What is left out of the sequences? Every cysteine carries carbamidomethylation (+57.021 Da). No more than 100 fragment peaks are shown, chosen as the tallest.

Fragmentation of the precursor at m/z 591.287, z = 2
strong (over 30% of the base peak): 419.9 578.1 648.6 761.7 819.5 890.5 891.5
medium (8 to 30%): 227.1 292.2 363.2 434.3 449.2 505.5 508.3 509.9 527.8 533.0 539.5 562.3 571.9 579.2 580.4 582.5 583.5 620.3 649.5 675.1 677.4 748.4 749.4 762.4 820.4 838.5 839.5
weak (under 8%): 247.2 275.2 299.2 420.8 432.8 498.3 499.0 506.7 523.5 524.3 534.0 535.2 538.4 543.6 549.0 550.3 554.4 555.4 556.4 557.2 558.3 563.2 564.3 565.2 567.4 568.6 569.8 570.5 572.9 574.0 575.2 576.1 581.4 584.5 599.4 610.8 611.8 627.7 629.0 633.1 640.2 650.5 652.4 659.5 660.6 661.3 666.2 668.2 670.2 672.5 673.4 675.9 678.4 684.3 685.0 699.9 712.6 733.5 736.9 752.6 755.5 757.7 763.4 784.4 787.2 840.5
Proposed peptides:
* YKAAADICNR 0.99
Calculated monoisotopic mass: 1180.5659 Da
Intensity explained: 36%
Cleavages seen: 7 of 9
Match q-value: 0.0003
Protein match: Peptidase M24 domain-containing protein (CHLRE_13g604650v5, A8JAW4)
Protein positions: 23-32
Measured neutral mass: 1180.559 Da
Residues the ladder does not order: C8-R10
Fragment annotation: 890.5 (y8) | 891.5 (y8+i) | 819.5 (y7) | 582.5 (parent-H2O(2+)) | 748.4 (y6) | 677.4 (y5) | 562.3 (y4) | 292.2 (b2) | 509.9 (y9(2+)) | 363.2 (b3) | 820.4 (y7+i) | 620.3 (b6) | 749.4 (y6+i) | 434.3 (b4) | 449.2 (y3) | 678.4 (y5+i) | 563.2 (y4+i) | 275.2 (b2-NH3)

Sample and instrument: Origin (species): Chlamydomonas reinhardtii. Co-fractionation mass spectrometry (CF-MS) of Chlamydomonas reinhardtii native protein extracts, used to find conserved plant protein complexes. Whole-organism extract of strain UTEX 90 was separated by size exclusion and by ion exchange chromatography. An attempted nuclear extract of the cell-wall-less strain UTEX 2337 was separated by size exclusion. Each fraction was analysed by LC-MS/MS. Conditions of this sample: run type: fraction series; strain: UTEX 2337 (cell wall-less); material: whole cells; extract: nuclear extract (CelLytic PN kit); method: size exclusion fractionation (BioSep-SEC-s4000), Orbitrap Fusion; fraction: 34. Digestion protease: trypsin. Fragments were measured at unit resolution, so match them within 0.5 m/z.